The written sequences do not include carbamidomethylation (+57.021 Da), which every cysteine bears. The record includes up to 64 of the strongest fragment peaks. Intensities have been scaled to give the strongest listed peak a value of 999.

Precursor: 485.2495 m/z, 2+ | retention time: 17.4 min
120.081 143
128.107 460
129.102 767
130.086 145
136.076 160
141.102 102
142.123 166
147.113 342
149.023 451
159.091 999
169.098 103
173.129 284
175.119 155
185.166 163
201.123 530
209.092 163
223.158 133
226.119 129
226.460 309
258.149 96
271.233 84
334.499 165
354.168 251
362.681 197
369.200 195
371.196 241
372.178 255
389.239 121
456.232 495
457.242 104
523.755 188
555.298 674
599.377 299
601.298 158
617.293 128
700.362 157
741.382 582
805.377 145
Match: DLWVSHGR
Match confidence: 98%
Precursor mass error: +1.7 ppm
Matched intensity: 41%
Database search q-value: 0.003
Neutral mass: 968.484 Da
Marked peaks:
- 159.091: immonium W
- 175.119: y1
- 201.123: a2
- 362.681: y6-NH3^2
- 369.200: y3
- 371.196: y6^2
- 456.232: y4
- 555.298: y5
- 601.298: b5
- 741.382: y6

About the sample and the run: Recorded for this sample: organism: Mycobacterium smegmatis; material: cell lysate immunoprecipitate; treatment: anti-FLAG pull-down; time: 12 h growth. Protease used: trypsin. Fragmentation was carried out by HCD, with orbitrap as the instrument.